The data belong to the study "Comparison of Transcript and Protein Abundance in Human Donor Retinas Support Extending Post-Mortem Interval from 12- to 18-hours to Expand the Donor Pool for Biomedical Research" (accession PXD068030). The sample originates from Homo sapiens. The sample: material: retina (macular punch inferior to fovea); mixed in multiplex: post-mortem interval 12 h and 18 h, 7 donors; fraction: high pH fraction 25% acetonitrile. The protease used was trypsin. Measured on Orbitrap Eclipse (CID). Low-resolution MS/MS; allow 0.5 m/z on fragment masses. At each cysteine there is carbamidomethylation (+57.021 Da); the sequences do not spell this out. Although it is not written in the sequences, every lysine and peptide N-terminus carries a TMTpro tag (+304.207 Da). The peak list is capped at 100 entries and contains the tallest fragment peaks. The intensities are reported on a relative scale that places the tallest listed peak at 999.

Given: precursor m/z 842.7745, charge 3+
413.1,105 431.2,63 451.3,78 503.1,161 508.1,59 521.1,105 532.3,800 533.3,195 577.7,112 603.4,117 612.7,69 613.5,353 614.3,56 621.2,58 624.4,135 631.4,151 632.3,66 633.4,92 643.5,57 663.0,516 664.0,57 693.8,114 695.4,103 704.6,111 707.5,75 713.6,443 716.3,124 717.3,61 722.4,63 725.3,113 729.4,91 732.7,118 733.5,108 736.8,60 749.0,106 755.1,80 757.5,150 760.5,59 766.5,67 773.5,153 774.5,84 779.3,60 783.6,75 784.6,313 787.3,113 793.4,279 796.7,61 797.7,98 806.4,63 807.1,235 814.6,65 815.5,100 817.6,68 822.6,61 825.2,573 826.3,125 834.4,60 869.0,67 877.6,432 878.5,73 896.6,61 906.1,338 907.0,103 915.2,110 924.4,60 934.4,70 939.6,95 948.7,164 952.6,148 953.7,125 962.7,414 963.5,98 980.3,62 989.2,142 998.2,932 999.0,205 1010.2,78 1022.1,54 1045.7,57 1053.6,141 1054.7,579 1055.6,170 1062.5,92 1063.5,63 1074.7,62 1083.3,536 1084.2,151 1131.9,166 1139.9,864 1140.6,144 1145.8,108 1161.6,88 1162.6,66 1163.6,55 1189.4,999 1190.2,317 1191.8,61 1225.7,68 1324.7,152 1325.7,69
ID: TNLYQDDAVTGEAAGLALGLVM, 0.90
Molecular formula: C104[13C]7H181N25[15N]2O37S
Calculated mass: 2525.3008 Da
Intensity explained: 51%
Bonds covered: 14 of 21
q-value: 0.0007
Source protein: 26S proteasome non-ATPase regulatory subunit 1 (PSMD1, Q99460)
Species: Homo sapiens
Measured neutral mass: 2525.302 Da
Specificity: one end was not made by the enzyme
Residues the ladder does not order: T1-L3, Y4-Q5, D6-A8, G11-E12
Fragment matches: y5 (532.3) | y6 (603.4) | y7 (716.3) | y8 (773.5) | b3 (633.4) | b5 (924.4) | b8 (1225.7) | b8++ (613.5) | b9 (1324.7) | b9++ (663.0) | b10++ (713.6) | b12++ (806.4) | b14++ (877.6) | b15++ (906.1) | b16++ (962.7) | b17++ (998.2) | b18++ (1054.7) | b19++ (1083.3) | b20++ (1139.9) | b21++ (1189.4) | b17-H2O++ (989.2) | y5 isotope (533.3) | y7 isotope (717.3) | y8 isotope (774.5) | b9 isotope (1325.7)